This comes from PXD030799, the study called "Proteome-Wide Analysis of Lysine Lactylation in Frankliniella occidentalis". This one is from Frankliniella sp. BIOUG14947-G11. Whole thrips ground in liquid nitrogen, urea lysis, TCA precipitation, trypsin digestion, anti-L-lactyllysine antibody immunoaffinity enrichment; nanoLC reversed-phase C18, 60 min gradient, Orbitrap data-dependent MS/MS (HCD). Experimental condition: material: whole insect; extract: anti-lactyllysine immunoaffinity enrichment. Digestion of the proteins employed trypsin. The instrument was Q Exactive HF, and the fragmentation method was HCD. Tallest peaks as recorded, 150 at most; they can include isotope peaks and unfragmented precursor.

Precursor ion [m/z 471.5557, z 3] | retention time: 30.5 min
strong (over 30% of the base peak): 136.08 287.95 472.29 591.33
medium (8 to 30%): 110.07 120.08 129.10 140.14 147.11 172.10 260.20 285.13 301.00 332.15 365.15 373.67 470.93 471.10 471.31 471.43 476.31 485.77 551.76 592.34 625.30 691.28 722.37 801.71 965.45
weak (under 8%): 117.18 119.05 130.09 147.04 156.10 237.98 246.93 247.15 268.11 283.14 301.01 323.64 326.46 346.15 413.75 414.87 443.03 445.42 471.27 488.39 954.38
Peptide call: YFHNEM[Oxidation]DK[Lactyl]LK (confidence 0.90)
Mods: oxidation on M6 and lactylation on K8
Theoretical neutral mass: 1411.6442 Da
Error: +0.8 ppm
Explained intensity: 41%
Cleavages seen: 6 of 9
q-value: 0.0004
Neutral mass: 1411.645 Da
Assigned peaks:
ion	m/z
y1	147.11
y2	260.20
y5	722.37
y7	965.45
y8++	551.76
y9++	625.30
b5	691.28
b5++	346.15
y1-H2O	129.10
y1-NH3	130.09
a2	283.14
int FH	285.13
imm. H	110.07
imm. F	120.08
imm. Y	136.08